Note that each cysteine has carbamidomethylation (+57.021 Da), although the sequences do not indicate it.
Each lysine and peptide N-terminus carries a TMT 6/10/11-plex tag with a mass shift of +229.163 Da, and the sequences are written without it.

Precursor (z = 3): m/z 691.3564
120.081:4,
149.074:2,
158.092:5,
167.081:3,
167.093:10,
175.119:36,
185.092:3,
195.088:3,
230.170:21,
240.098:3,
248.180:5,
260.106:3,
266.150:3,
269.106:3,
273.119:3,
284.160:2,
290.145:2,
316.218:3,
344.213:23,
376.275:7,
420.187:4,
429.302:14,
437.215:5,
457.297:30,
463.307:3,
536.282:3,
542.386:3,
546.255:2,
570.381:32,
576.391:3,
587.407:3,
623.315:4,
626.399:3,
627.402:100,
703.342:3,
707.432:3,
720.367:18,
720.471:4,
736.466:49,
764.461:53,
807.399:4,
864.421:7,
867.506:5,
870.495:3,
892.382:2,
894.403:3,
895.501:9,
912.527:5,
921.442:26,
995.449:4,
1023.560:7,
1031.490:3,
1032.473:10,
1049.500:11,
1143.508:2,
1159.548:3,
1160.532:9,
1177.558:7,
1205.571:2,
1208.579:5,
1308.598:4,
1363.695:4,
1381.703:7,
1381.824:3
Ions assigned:
120.081: Imm-F
158.092: y1-NH3
167.081: SP-H2O internal
167.093: GH-CO internal
175.119: y1
185.092: SP internal
195.088: GH internal
230.170: intact tag
260.106: MQ internal
266.150: PSV-H2O internal
269.106: HM internal
273.119: y2-NH3
284.160: PSV internal
290.145: y2
316.218: a1
344.213: b1
420.187: y3-NH3
429.302: a2
437.215: y3
457.297: b2
536.282: y4
542.386: a3
546.255: PSVFD internal
570.381: b3
623.315: y5
627.402: b4
703.342: y6-NH3
720.367: y6
736.466: a5
764.461: b5
807.399: y7
864.421: y8
867.506: a6
895.501: b6
921.442: y9
1023.560: b7
1031.490: y10-H2O
1032.473: y10-NH3
1049.500: y10
1159.548: y11-H2O
1160.532: y11-NH3
1177.558: y11
1308.598: y12
Candidate peptides:
  NILGHMQQGGSPSVFDR, 99%
Modifications: only the fixed ones | Theoretical neutral mass: 2071.0472 Da | Mass error: +0.1 ppm | Bonds covered: 16 of 16 | Order not fixed by the main ion series: none

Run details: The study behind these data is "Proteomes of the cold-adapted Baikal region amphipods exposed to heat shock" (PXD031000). Sample details: organism: Eulimnogammarus cyaneus; material: whole body; mixed conditions: heat shock (24.6 °C, 24 h), control 6 °C before and after exposition, pooled reference. Peptides were produced with trypsin as the protease. Instrument used: Q Exactive. Fragments with a clear isotope pattern were recalculated as singly charged ions.